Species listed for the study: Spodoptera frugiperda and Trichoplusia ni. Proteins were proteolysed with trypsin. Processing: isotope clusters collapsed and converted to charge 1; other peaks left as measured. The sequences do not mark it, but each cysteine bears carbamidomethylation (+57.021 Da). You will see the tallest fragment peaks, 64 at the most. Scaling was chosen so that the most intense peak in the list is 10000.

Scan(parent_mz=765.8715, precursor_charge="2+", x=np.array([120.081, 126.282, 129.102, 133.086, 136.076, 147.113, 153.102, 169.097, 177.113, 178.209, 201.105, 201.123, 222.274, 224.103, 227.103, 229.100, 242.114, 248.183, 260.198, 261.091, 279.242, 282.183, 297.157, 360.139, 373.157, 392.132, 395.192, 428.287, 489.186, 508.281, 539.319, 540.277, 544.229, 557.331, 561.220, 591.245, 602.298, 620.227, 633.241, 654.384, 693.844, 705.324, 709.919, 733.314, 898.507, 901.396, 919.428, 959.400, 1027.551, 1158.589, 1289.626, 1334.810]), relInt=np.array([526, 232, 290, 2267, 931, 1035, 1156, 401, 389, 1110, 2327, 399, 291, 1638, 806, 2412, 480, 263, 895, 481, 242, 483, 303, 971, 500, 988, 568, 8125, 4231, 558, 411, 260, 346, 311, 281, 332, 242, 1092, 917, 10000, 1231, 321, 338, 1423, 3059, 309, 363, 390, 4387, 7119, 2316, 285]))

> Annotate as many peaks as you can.
147.113 -> y1, 260.198 -> y2, 428.287 -> y4, 557.331 -> y5, 654.384 -> y6, 898.507 -> y8, 1027.551 -> y9, 1158.589 -> y10, 1289.626 -> y11, 693.844 -> y12++, 242.114 -> b2, 373.157 -> b3, 633.241 -> b5, 129.102 -> y1-H2O, 539.319 -> y5-H2O, 224.103 -> b2-H2O, 169.097 -> int. PA, 201.105 -> int. PM-CO, 227.103 -> int. PE, 229.100 -> int. PM, 261.091 -> int. ME, 282.183 -> int. PAI, 360.139 -> int. PMM, 392.132 -> int. MME, 395.192 -> int. PEPA, 489.186 -> int. PMME, 508.281 -> int. PEPAI, 620.227 -> int. PMMEM, 733.314 -> int. PMMEML

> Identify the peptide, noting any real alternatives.
[Carbamyl]-TPMMEMLPEPAIK (prob. 90%)

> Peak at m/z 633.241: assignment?
mz=633.241; ion=b5; description=the first 5 residues (TPMME), charge 1+

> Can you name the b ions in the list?
b2, b3 and b5.

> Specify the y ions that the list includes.
y1, y2, y4, y5, y6, y8, y9, y10, y11 and y12.